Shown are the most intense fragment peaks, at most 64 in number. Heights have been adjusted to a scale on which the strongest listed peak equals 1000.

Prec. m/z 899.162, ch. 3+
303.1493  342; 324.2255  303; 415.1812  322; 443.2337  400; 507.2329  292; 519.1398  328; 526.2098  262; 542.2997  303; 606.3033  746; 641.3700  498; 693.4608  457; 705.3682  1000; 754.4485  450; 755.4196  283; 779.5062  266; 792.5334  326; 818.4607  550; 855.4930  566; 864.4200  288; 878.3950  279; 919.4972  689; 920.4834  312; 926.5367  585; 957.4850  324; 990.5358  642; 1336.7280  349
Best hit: AGKPLLIVAEDVEGEALATLVVNAM[Oxidation]R
Confidence in the match: high
Modified residues: oxidation on M25
Taxon: Alcaligenes xylosoxydans
Observed mass: 2694.464 Da
Peaks accounted for: 507.2329 is y(4), 606.3033 is y(5), 705.3682 is y(6), 818.4607 is y(7), 919.4972 is y(8), 990.5358 is y(9), 693.4608 is b(7), 792.5334 is b(8), 443.2337 is y(4)-CH4SO, 542.2997 is y(5)-CH4SO, 641.3700 is y(6)-CH4SO, 926.5367 is y(9)-CH4SO, 324.2255 is int(PLL), 415.1812 is int(VAED)

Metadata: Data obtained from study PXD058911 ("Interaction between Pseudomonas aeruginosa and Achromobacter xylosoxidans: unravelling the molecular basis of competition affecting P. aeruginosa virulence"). Species listed for the study: Pseudomonas aeruginosa and Achromobacter xylosoxidans. The digestion used trypsin. The experiment used Q Exactive HF as its mass spectrometer.